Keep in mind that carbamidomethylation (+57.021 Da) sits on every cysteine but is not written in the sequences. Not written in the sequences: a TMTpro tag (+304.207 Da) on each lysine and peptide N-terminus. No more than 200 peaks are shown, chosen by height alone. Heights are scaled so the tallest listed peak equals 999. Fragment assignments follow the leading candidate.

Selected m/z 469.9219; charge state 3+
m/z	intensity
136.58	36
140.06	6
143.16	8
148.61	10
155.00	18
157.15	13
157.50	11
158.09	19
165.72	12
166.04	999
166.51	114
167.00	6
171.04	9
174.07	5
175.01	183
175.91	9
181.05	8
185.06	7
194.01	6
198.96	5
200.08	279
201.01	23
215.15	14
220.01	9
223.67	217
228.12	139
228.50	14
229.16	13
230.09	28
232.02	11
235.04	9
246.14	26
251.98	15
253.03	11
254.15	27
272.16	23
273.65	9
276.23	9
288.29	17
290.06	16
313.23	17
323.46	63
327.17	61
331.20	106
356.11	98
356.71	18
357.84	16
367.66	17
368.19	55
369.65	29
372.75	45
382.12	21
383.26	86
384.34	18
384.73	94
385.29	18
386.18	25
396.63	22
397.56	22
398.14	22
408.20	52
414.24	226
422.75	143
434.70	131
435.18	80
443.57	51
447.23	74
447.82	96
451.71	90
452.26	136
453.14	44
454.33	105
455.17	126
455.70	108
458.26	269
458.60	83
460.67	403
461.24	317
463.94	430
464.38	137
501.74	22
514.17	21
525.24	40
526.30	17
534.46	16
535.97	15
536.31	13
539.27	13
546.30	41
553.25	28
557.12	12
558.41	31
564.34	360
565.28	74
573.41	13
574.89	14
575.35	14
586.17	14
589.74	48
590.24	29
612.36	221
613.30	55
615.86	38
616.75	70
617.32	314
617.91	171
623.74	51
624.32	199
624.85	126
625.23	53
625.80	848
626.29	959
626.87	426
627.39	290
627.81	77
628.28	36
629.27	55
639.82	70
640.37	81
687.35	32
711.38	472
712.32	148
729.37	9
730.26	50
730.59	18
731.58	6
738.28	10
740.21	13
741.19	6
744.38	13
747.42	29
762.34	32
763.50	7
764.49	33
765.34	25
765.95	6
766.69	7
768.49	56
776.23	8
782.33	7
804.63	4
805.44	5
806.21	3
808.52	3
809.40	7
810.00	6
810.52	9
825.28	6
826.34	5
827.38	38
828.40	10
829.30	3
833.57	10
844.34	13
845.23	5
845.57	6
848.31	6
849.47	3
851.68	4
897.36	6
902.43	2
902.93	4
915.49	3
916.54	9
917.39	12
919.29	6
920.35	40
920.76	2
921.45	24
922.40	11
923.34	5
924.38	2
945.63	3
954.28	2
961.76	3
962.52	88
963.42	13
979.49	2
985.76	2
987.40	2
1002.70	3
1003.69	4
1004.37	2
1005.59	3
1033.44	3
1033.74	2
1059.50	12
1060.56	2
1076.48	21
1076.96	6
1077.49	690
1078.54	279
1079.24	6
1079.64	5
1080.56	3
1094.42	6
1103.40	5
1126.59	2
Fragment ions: 166.04 y2(2+), 175.01 y1, 223.67 y3(2+), 331.20 y2, 422.75 y7(2+), 458.26 y8(2+), 463.94 precursor-H2O(3+), 501.74 y9(2+), 546.30 b3-H2O, 564.34 b3, 565.28 b3 13C, 617.32 b9(2+), 747.42 y6, 762.34 b5, 763.50 b5 13C, 962.52 b7, 963.42 b7 13C, 1077.49 b8, 1078.54 b8 13C
Proposed sequence: TSAPTAEDRR [very strong, 99%]
Modifications: only the fixed ones; Chemical formula: C51[13C]7H99N17[15N]2O21; Intensity explained: 31%; Source protein: Butyryl-CoA dehydrogenase (KY5_2914c, A0A291Q8H4); Species: Streptomyces formicae; Precursor neutral mass: 1406.744 Da; Order taken from the database: A6-E7

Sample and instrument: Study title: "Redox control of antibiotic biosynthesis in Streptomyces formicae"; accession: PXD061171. The sample is from Streptomyces formicae. Experimental condition: material: whole-cell biomass; medium: SFM agar; time: 5 days growth. enzyme=trypsin. Mass spectrometer: Orbitrap Eclipse. Fragmentation method: CID. Fragment m/z values are accurate only to about 0.5.